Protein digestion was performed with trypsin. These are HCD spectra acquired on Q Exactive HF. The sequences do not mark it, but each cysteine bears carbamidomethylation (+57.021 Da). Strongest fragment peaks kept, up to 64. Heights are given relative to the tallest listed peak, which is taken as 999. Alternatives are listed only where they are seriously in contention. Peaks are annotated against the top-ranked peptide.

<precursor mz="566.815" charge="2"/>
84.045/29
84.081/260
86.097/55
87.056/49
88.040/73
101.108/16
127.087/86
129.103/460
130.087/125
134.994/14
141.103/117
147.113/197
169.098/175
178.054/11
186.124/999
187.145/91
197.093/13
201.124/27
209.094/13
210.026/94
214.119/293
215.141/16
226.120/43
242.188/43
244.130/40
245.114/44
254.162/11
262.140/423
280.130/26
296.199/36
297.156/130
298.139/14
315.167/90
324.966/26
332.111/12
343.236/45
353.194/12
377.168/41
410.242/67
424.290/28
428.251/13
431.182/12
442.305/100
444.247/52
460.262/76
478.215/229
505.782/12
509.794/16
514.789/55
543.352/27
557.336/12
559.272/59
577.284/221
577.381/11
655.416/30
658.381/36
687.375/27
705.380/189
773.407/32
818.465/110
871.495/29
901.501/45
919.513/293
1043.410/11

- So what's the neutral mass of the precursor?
  From (m/z − 1.00728) × 2 we get 1131.615 Da.

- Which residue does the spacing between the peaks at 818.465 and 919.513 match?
  gap=101.048; residue=threonine (T); residue mass=101.048

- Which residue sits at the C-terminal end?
  K, that is, lysine.

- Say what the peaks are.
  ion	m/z
imm K-NH3	84.081
imm L/I	86.097
a1	87.056
imm D	88.040
imm K	101.108
y1-H2O	129.103
y1-NH3	130.087
y1	147.113
a2	186.124
int. TL-CO	187.145
b2-NH3	197.093
int. VT	201.124
b2	214.119
int. TL	215.141
int. LK	242.188
y2-H2O	244.130
y2-NH3	245.114
y2	262.140
b3-H2O	297.156
b3-NH3	298.139
b3	315.167
int. TDD	332.111
int. TLK	343.236
y6²⁺	353.194
y3	377.168
b4-H2O	410.242
b4	428.251
int. VTDD	431.182
int. VTLK	442.305
int. KVTD	444.247
y8²⁺	460.262
y4	478.215
y9²⁺	509.794
y5-H2O	559.272
y5	577.284
b6	655.416
y6-H2O	687.375
y6	705.380
y7	818.465
b8	871.495
y8-H2O	901.501
y8	919.513

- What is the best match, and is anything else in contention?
  NVTLKVTDDK
Confidence in the match: very strong, 99%

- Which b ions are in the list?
  b2, b3, b4, b6 and b8.

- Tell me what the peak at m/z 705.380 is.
  m/z 705.380 is labelled y6, which refers to the last 6 residues (KVTDDK), charge 1+.

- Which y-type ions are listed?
  y1, y2, y3, y4, y5, y6, y7, y8 and y9.

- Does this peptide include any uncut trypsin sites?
  1, located after K5.